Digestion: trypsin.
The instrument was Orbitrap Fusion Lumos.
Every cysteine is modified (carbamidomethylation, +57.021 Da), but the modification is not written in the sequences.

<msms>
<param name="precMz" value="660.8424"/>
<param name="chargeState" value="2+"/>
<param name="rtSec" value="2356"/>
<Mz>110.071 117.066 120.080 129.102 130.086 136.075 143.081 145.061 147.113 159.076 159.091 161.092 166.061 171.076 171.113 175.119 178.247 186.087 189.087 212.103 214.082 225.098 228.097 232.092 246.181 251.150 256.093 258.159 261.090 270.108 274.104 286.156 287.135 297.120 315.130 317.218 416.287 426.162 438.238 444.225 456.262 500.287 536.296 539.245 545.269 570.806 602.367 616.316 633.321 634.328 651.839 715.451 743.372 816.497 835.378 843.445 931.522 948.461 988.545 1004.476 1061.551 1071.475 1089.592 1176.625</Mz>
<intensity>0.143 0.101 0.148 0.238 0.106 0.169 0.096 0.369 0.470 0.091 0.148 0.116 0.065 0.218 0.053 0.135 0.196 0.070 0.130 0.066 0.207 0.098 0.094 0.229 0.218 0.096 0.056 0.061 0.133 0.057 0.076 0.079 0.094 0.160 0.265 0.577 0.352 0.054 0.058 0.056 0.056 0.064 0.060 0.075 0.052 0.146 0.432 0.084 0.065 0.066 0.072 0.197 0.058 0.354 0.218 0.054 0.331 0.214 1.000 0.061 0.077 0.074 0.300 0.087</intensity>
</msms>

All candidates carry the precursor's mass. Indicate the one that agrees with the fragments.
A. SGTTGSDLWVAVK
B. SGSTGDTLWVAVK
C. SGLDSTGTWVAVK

Best fit: B

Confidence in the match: 99%
What each peak is: y9 (988.545); y3 (317.218); y1 (147.113); y5 (602.367); b2 (145.061); y7 (816.497); y4 (416.287); y8 (931.522); y10 (1089.592); b4-H2O (315.130); y1-H2O (129.102); b3 (232.092); int. ST-H2O (171.076); y2 (246.181); b3-H2O (214.082); y6 (715.451); immonium W (159.091); int. ST (189.087); int. ST-CO (161.092); y1-NH3 (130.086); a2 (117.066); int. TG (159.076); y11 (1176.625); int. WV (286.156); int. TGD (274.104); p-H2O++ (651.839); int. TLWV (500.287); b10 (1004.476); int. WV-CO (258.159); y10-H2O++ (536.296); int. WVAV (456.262); int. TGD-H2O (256.093); int. VA (171.113)